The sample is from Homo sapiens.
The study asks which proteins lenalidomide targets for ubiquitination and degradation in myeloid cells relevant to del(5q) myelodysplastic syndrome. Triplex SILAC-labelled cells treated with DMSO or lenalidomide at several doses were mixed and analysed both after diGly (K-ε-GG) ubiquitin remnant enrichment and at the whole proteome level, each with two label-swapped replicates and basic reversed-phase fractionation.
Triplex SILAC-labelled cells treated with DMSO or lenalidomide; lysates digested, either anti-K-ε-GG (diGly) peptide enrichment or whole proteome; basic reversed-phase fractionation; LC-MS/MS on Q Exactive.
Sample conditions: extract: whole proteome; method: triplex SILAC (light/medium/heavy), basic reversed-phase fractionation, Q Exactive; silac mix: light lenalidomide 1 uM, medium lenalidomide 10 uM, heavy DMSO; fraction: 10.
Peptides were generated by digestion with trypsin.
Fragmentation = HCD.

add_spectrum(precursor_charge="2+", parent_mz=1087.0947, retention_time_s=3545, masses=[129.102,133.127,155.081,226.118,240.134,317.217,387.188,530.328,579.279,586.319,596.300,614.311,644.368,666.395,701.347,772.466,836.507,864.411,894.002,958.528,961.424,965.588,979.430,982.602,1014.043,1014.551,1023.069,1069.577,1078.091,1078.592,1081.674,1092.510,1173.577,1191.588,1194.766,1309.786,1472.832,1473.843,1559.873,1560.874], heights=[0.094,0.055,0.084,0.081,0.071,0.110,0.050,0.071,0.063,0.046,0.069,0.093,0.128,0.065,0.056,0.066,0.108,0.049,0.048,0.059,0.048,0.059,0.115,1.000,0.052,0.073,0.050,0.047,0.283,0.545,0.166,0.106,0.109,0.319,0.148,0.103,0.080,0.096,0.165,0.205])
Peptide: EKENLSYDLVPLKNGGVGIK
Match confidence: 99%
Lower-ranked matches: none close
PTMs: none | Formula: C97H161N25O31 | Error: -1.9 ppm | Matched intensity: 89% | Cleavages seen: 13 of 19 | From protein: Heat shock protein 105 kDa (HSPH1, Q92598) | Location: 83-102 | Precursor neutral mass: 2172.175 Da | Stretches of unproven order: E1-K2, N4-L5, P11-L12, G15-V17, G18-I19
Annotated peaks: y1-H2O (129.102); b2-H2O (240.134); y3 (317.217); b3 (387.188); y6 (530.328); a5 (586.319); b10^2 (596.300); b5 (614.311); y7 (644.368); b6 (701.347); y8 (772.466); b7 (864.411); y17^2 (894.002); y18^2 (958.528); b8-H2O (961.424); y10-NH3 (965.588); b8 (979.430); y10 (982.602); b19^2 (1014.043); b19^2+i (1014.551); precursor-H2O^2 (1078.091); precursor-NH3^2 (1078.592); y11 (1081.674); b9 (1092.510); b10-H2O (1173.577); b10 (1191.588); y12 (1194.766); y13 (1309.786); y14 (1472.832); y14+i (1473.843); y15 (1559.873); y15+i (1560.874)